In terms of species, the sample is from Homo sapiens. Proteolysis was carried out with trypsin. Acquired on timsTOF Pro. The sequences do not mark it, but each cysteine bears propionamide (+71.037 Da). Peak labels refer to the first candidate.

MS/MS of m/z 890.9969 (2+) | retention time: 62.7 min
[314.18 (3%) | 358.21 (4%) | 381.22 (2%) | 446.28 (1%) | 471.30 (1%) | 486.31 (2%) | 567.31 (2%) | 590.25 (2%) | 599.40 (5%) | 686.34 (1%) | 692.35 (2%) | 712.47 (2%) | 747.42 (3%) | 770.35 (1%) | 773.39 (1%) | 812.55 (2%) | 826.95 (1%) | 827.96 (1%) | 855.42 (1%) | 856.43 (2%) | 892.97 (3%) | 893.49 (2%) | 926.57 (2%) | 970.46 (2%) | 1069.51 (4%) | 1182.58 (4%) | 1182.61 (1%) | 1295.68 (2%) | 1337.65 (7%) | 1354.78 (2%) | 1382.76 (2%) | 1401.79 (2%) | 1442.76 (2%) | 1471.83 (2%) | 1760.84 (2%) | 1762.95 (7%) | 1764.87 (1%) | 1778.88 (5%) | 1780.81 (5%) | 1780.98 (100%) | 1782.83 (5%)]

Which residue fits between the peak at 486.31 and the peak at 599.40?
A gap of 113.09 fits leucine or isoleucine (L/I), residue mass 113.08.

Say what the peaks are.
y3+ +AYK = 381.22 | y5+ +SV = 567.31 | y8+ +SSN = 855.42 | y9+ +D = 970.46 | y10+ +V = 1069.51 | y11+ +I = 1182.61 | y12+ +I = 1295.68 | y13+ +F = 1442.76 | y15++ +PL = 826.95 | b4+ = 486.31 | b5+ +I = 599.40 | b6+ +I = 712.47 | b8+ +VD = 926.57 | b14+ = 1471.83 | b13-H2O+ = 1382.76 | precursor+ = 1780.98

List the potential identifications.
KPLFIIVDSSNSVAYK (prob. 99%)

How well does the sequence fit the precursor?
Using the theoretical m/z of 890.9958, one obtains an error of +1.2 ppm.